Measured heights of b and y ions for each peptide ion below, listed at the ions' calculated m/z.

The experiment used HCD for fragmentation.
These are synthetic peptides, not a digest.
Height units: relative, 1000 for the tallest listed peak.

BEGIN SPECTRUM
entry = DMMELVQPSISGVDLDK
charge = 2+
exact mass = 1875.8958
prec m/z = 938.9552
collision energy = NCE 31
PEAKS
147.113 <16> = y1
247.075 <257> = b2
262.140 <58> = y2
375.224 <49> = y3
378.115 <184> = b3
490.251 <141> = y4
507.158 <366> = b4
515.774 <6> = y10²⁺
589.319 <29> = y5
620.242 <224> = b5
646.341 <112> = y6
719.310 <69> = b6
733.373 <203> = y7
846.457 <49> = y8
847.369 <6> = b7
933.489 <81> = y9
1030.542 <1000> = y10
1158.600 <110> = y11
1257.668 <203> = y12
1370.753 <78> = y13
1499.795 <31> = y14
1630.836 <7> = y15
END SPECTRUM

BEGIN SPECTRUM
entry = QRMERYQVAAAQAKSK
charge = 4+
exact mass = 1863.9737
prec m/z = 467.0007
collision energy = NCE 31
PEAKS
147.113 <193> = y1
217.142 <34> = y4²⁺
234.145 <169> = y2
281.171 <35> = y5²⁺
316.690 <72> = y6²⁺
331.496 <124> = b7³⁺
351.179 <40> = b5²⁺
352.208 <49> = y7²⁺
362.240 <90> = y3
364.519 <20> = b8³⁺
416.207 <40> = b3
432.711 <23> = b6²⁺
433.277 <434> = y4
478.242 <24> = b12³⁺
496.740 <555> = b7²⁺
501.291 <21> = y10²⁺
546.274 <538> = b8²⁺
561.336 <185> = y5
579.646 <131> = y15³⁺
581.793 <686> = b9²⁺
617.311 <1000> = b10²⁺
632.373 <164> = y6
652.830 <597> = b11²⁺
703.410 <134> = y7
716.859 <133> = b12²⁺
752.378 <73> = b13²⁺
774.447 <28> = y8
END SPECTRUM

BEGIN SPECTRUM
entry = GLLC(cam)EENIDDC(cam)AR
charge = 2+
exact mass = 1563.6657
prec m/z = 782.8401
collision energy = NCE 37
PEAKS
171.113 <472> = b2
175.119 <360> = y1
246.156 <135> = y2
284.197 <232> = b3
375.166 <55> = y6²⁺
406.187 <1000> = y3
432.187 <37> = y7²⁺
444.228 <25> = b4
521.214 <848> = y4
561.230 <17> = y9²⁺
573.270 <15> = b5
636.241 <897> = y5
749.325 <436> = y6
863.368 <652> = y7
992.410 <676> = y8
1121.453 <673> = y9
1281.483 <598> = y10
1394.568 <79> = y11
END SPECTRUM

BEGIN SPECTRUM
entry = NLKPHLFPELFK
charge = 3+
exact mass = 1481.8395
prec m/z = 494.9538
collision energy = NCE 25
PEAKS
147.113 <135> = y1
228.134 <168> = b2
294.181 <101> = y2
295.674 <204> = b5²⁺
317.184 <179> = y5²⁺
352.216 <434> = b6²⁺
356.229 <17> = b3
390.718 <80> = y6²⁺
407.265 <86> = y3
425.750 <273> = b7²⁺
447.260 <48> = y7²⁺
453.282 <3> = b4
474.277 <32> = b8²⁺
515.790 <202> = y8²⁺
536.308 <30> = y4
538.798 <134> = b9²⁺
564.316 <359> = y9²⁺
590.341 <382> = b5
595.340 <147> = b10²⁺
628.364 <637> = y10²⁺
633.361 <1000> = y5
668.874 <67> = b11²⁺
684.906 <302> = y11²⁺
703.425 <96> = b6
780.429 <338> = y6
850.493 <67> = b7
893.513 <97> = y7
1030.572 <28> = y8
1076.589 <8> = b9
1127.625 <19> = y9
1189.673 <13> = b10
END SPECTRUM

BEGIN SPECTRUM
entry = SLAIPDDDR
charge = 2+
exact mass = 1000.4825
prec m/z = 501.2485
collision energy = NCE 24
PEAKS
175.119 <21> = y1
201.123 <188> = b2
272.160 <543> = b3
290.146 <32> = y2
309.130 <72> = y5²⁺
365.672 <31> = y6²⁺
385.245 <101> = b4
405.173 <26> = y3
457.733 <2> = y8²⁺
520.200 <8> = y4
617.253 <1000> = y5
730.337 <97> = y6
801.374 <280> = y7
END SPECTRUM

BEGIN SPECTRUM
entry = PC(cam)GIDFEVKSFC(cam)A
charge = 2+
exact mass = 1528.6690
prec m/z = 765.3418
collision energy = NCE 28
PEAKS
250.086 <881> = y2
258.091 <1000> = b2
315.112 <760> = b3
397.154 <131> = y3
428.196 <537> = b4
484.186 <71> = y4
543.223 <696> = b5
567.268 <96> = b10²⁺
612.281 <750> = y5
640.803 <45> = b11²⁺
690.292 <131> = b6
711.349 <423> = y6
716.815 <68> = y12²⁺
720.818 <42> = b12²⁺
819.334 <305> = b7
840.392 <241> = y7
918.403 <332> = b8
987.460 <371> = y8
1046.498 <99> = b9
1102.487 <456> = y9
1133.530 <82> = b10
1215.571 <87> = y10
1272.593 <422> = y11
1280.598 <101> = b11
1432.624 <164> = y12
END SPECTRUM

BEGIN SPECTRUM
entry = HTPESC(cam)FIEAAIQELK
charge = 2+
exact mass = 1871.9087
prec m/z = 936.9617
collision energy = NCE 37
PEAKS
147.113 <216> = y1
239.114 <1000> = b2
260.197 <194> = y2
389.239 <67> = y3
486.716 <58> = b8²⁺
517.298 <147> = y4
551.237 <120> = b9²⁺
586.756 <31> = b10²⁺
630.382 <94> = y5
701.419 <95> = y6
712.272 <24> = b6
772.456 <110> = y7
807.367 <23> = b14²⁺
859.340 <75> = b7
901.499 <108> = y8
972.424 <71> = b8
1014.583 <66> = y9
1101.467 <52> = b9
1161.651 <24> = y10
1243.541 <103> = b11
1408.714 <30> = y12
1634.809 <83> = y14
END SPECTRUM

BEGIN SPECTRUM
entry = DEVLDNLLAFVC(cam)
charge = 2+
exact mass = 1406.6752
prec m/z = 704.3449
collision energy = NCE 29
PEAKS
179.048 <1000> = y1
245.077 <228> = b2
278.117 <420> = y2
344.145 <140> = b3
425.185 <93> = y3
457.229 <40> = b4
496.222 <47> = y4
572.256 <19> = b5
609.307 <28> = y5
686.299 <30> = b6
722.391 <15> = y6
799.383 <124> = b7
836.433 <3> = y7
912.467 <43> = b8
983.504 <68> = b9
1064.544 <6> = y9
1130.573 <32> = b10
1229.641 <5> = b11
END SPECTRUM

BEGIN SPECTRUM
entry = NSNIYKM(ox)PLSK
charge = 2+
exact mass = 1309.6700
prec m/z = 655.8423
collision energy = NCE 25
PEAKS
147.113 <204> = y1
202.082 <751> = b2
234.145 <548> = y2
316.125 <647> = b3
347.229 <38> = y3
429.209 <597> = b4
434.205 <49> = b7²⁺
441.741 <20> = y7²⁺
444.282 <689> = y4
482.731 <31> = b8²⁺
498.283 <79> = y8²⁺
539.273 <28> = b9²⁺
555.305 <761> = y9²⁺
582.790 <45> = b10²⁺
591.317 <381> = y5
592.273 <155> = b5
598.821 <579> = y10²⁺
719.412 <378> = y6
720.367 <54> = b6
867.403 <219> = b7
882.475 <1000> = y7
964.456 <8> = b8
995.559 <258> = y8
1077.540 <172> = b9
1109.602 <128> = y9
1164.572 <88> = b10
1196.634 <9> = y10
END SPECTRUM

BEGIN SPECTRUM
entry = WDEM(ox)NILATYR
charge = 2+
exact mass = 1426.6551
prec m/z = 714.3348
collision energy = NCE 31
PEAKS
175.119 <135> = y1
302.114 <152> = b2
338.182 <127> = y2
431.156 <93> = b3
439.230 <275> = y3
499.260 <4> = y8²⁺
510.267 <578> = y4
563.782 <12> = y9²⁺
578.192 <76> = b4
623.351 <1000> = y5
692.234 <40> = b5
736.435 <225> = y6
805.319 <34> = b6
850.478 <408> = y7
918.403 <4> = b7
997.514 <125> = y8
1126.556 <134> = y9
1241.583 <204> = y10
1253.551 <4> = b10
END SPECTRUM